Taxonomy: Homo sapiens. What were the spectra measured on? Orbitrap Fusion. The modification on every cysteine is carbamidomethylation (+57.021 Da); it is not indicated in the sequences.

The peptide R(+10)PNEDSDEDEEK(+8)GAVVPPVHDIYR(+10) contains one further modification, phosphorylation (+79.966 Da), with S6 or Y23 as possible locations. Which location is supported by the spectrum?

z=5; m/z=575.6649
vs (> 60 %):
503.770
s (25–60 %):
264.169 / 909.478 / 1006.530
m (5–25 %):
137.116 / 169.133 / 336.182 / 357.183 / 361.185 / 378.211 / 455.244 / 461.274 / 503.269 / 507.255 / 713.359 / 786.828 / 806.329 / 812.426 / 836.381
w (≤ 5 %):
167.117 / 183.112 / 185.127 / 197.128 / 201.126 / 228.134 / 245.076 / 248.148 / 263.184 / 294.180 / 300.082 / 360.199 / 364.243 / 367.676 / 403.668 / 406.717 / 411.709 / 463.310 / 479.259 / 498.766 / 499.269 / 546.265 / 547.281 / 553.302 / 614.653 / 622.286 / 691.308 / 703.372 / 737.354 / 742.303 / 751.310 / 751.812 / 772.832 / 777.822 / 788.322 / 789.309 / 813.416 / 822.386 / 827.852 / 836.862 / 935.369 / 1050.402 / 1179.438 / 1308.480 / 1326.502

Modification at S6 explains y8^2 at 503.770, y7 at 909.478 and y8 at 1006.530; modification at Y23 does not. The modification is placed on S6, which gives R(+10)PNEDS(ph)DEDEEK(+8)GAVVPPVHDIYR(+10).

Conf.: very strong, 99%
Explained peaks:
y8^2 503.77
y7 909.48
y8 1006.53
b2 264.17
y7^2 455.24
y5 713.36
y5^2 357.18
b3 378.21
b7-98 806.33
y3 461.27
b4 507.26
y6 812.43
b3-17 361.19
b14-98^2 786.83
internal VP-28 169.13
y8^3 336.18
internal GAV 228.13
internal K(+8)GAV 364.24
b5 622.29
y9^2 553.30
a4 479.26
b11-98 1308.48
internal PPVHD 546.27
y1 185.13
b9-98 1050.40
internal VPP 294.18
b6-98 691.31
y16^3 614.65
internal VP 197.13
b3-18 360.20
b8-98 935.37
internal ED 245.08
y6^2 406.72
b13-98^2 13C 751.81
b7-98^2 403.67
b10-98 1179.44
y6 13C 813.42
y1-18 167.12
b13-98^2 751.31